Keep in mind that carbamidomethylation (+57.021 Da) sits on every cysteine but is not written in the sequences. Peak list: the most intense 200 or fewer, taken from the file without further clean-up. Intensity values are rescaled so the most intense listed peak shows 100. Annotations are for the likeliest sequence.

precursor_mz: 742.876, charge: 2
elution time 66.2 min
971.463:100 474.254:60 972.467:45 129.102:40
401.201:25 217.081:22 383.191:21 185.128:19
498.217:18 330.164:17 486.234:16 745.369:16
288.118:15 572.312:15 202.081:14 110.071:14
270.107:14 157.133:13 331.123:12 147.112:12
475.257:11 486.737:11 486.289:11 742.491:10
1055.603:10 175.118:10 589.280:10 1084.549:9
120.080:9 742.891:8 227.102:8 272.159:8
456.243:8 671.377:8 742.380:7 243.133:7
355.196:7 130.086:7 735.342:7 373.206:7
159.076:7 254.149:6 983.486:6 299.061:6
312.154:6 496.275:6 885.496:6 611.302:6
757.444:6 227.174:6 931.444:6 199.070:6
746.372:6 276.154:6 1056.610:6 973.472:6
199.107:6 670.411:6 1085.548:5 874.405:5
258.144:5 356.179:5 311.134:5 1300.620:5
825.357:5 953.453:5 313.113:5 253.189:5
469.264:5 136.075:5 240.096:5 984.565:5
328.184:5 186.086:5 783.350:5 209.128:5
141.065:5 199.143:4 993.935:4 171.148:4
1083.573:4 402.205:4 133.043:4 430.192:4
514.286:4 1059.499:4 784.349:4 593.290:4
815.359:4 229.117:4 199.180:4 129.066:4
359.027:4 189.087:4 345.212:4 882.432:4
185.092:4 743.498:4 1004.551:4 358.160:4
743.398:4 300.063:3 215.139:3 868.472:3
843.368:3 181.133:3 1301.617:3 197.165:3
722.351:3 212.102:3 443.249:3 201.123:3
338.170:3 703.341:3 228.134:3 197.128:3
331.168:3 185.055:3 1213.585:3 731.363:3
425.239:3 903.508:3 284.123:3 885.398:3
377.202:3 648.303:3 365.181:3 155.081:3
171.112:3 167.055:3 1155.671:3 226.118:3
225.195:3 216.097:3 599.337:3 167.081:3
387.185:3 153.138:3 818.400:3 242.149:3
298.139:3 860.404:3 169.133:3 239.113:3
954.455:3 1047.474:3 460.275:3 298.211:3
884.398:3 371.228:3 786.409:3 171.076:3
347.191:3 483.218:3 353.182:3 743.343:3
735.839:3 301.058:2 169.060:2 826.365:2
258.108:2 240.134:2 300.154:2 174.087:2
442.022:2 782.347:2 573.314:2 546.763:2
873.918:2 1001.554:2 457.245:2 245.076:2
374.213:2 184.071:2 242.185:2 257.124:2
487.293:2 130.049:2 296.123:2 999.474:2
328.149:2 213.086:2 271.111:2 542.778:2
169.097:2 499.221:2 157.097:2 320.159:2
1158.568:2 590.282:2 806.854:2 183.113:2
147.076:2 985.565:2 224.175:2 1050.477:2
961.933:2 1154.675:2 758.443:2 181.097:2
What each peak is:
- y1, 147.11
- y2, 276.15
- y3, 377.20
- y4, 474.25
- y5, 589.28
- y7, 745.37
- y8, 874.41
- y9, 971.46
- y9++, 486.23
- y10, 1084.55
- y10++, 542.78
- y11, 1213.59
- y12, 1300.62
- b2, 185.13
- b3, 272.16
- b4, 401.20
- b5, 514.29
- y1-H2O, 129.10
- y1-NH3, 130.09
- y2-H2O, 258.14
- y4-H2O, 456.24
- y9-H2O, 953.45
- b3-H2O, 254.15
- b4-H2O, 383.19
- b5-H2O, 496.28
- a2, 157.13
- a4, 373.21
- a5, 486.29
- internal AS-H2O, 141.07
- internal GV, 157.10
- internal AS, 159.08
- internal PT-CO, 171.11
- internal PT-H2O, 181.10
- internal DP-CO, 185.09
- internal SE-CO, 189.09
- internal SE-H2O, 199.07
- internal PT, 199.11
- internal DP, 213.09
- internal EL-CO, 215.14
- internal SE, 217.08
- internal PE, 227.10
- internal EL, 243.13
- internal ASE-H2O, 270.11
- internal PEG, 284.12
- internal ASE, 288.12
- internal VDP, 312.15
- internal PTE, 328.15
- internal SEL, 330.16
- internal PEGVD, 498.22
- internal ASE-H2O M+1, 271.11
- internal SEL M+1, 331.17
- a4 M+1, 374.21
- b4 M+1, 402.21
- y4-H2O M+1, 457.25
- y9++ M+1, 486.74
- a5 M+1, 487.29
- internal PEGVD M+1, 499.22
- y5 M+1, 590.28
- y7 M+1, 746.37
- y9-H2O M+1, 954.46
- y9 M+1, 972.47
- y9 M+2, 973.47
- y10 M+1, 1085.55
- y12 M+1, 1301.62
Matches:
1) LASELPEGVDPTEK (99%)
Monoisotopic mass: 1483.7406 Da
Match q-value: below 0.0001
Protein: Advillin (AVIL, A0A671YD41)
Location: 771-784
Protein's organism: Sparus aurata
Observed mass: 1483.737 Da
Probable co-eluting peptide: KLEDICPSTHNM(ox)DVPNVSR (3+), giving y1 175.12, b2 242.19, b3 371.23, y4 475.26, y5 572.31, b5 599.34, y6 671.38, y7 786.41

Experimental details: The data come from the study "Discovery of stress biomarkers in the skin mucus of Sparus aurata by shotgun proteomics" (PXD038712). The sample analysed here came from Sparus aurata. Sample details: material: skin mucus; treatment: hypoxia. Digested with trypsin. The mass spectrometer was Q Exactive.